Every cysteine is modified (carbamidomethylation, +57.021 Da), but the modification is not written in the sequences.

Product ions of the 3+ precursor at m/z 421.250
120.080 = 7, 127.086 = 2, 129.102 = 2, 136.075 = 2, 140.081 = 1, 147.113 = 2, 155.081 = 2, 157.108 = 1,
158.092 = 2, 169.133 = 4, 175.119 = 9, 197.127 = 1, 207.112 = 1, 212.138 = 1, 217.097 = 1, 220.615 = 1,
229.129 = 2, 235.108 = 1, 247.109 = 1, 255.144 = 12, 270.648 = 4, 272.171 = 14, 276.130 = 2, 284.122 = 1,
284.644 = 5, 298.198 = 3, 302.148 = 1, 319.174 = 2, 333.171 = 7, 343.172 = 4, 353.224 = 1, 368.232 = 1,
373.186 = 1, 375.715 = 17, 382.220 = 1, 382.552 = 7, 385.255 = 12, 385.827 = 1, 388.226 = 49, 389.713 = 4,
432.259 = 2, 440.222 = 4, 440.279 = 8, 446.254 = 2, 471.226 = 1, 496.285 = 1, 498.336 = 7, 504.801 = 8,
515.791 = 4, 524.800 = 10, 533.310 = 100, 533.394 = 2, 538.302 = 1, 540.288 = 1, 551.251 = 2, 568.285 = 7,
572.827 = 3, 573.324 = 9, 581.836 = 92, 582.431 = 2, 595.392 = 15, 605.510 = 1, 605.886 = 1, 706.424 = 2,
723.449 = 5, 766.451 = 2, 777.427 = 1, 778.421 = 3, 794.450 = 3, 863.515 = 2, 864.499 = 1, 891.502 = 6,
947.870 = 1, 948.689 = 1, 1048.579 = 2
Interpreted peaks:
175.119 → y1 +R
272.171 → y2 +P
385.255 → y3 +L
498.336 → y4 +L
595.392 → y5 +P
298.198 → y5++
723.449 → y6 +Q
440.279 → y7++ +R
504.801 → y8++ +E
533.310 → y9++ +G
581.836 → y10++ +P
388.226 → y10+++
197.127 → b2 +VP
157.108 → y1-H2O
158.092 → y1-NH3
255.144 → y2-NH3
368.232 → y3-NH3
706.424 → y6-NH3
496.285 → y8-NH3++
1048.579 → y9-NH3
524.800 → y9-NH3++
572.827 → y10-H2O++
573.324 → y10-NH3++
169.133 → a2
127.086 → int(PG-CO)
155.081 → int(PG)
284.122 → int(PGE)
343.172 → int(GER)
382.220 → int(RQP)
440.222 → int(PGER)
471.226 → int(GERQ)
568.285 → int(PGERQ)
Candidate peptides: {"VPGERQPLLPR": "high"}
Modifications: none
Monoisotopic mass: 1260.7303 Da
Matched intensity: 77%
Backbone bonds with an ion: 10 of 10
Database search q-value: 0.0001
Protein: Solute carrier family 15 member 3 (SLC15A3, Q8IY34)
Taxon: Homo sapiens
Neutral mass: 1260.728 Da

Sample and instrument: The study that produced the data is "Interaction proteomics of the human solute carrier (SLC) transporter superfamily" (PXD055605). Material from Homo sapiens was analysed. Sample details: strain: HEK 293 Jump In T-REx; material: cells; genotype: overexpression of strep-HA-tagged SLC15A3; treatment: doxycycline induction; dose: 1 µg/mL doxycycline; time: 24 h induction; medium: high-glucose DMEM with 10% FBS; extract: StrepTactin affinity purification. Cleavage enzyme: trypsin. The peptide ions were fragmented by HCD; the mass spectrometer was Q Exactive.